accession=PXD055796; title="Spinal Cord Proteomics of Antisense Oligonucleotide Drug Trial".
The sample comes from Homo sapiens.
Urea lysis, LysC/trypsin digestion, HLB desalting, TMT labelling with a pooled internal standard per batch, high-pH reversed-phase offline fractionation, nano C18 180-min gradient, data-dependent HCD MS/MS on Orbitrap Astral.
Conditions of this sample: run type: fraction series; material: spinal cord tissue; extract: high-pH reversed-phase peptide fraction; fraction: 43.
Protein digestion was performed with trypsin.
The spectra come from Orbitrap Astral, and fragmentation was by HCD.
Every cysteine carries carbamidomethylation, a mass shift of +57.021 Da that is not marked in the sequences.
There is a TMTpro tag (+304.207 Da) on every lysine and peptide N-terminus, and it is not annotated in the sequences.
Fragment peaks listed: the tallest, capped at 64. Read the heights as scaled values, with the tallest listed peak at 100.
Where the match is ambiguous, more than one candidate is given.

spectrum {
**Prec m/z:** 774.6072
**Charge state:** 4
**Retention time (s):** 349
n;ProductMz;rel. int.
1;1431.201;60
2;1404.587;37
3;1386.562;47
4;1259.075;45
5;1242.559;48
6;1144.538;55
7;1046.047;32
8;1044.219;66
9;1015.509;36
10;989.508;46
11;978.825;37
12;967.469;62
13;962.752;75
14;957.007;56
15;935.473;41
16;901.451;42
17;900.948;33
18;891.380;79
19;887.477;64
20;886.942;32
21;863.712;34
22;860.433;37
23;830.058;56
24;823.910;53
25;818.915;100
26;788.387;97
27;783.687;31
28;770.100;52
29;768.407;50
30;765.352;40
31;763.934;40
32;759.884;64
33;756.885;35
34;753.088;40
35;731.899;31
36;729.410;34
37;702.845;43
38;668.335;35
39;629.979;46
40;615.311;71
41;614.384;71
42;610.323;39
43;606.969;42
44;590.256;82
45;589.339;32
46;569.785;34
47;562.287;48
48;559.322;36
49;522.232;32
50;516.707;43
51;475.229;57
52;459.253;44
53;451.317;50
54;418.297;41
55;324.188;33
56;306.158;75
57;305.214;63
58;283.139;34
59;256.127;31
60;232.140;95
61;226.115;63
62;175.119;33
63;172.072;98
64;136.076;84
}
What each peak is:
  175.12 y1 +R
  232.14 y2 +G
  475.23 y5 +GAD
  590.26 y6 +D
  891.38 y9 +TEA
  418.30 b1 +L
  759.88 b10^2
  788.39 b11^2 +G
  823.91 b12^2 +A
  967.47 b15^2 +ATD
  900.95 b14-H2O^2
  1144.54 b19-H2O^2
  770.10 prec-H2O^4
  136.08 imm(Y)
  305.21 tag ion
  901.45 b14-H2O^2 13C
Peptide matches:
#1 LLETPYHCEAGAATDAEATEADGADGR (confidence 90%)
PTMs: only the fixed ones | Chemical formula: C122[13C]7H200N34[15N]2O50S | Theoretical neutral mass: 3094.4110 Da | Precursor mass error: -3.7 ppm | Share of listed intensity explained: 31% | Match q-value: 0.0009 | Protein: Protein adenylyltransferase SelO, mitochondrial (SELENOO, Q9BVL4) | Protein positions: 622-648 | Species: Homo sapiens | Neutral mass: 3094.400 Da | Order not fixed by the main ion series: L2-A10, A13-D15, A16-A18, T19-A21, G23-D25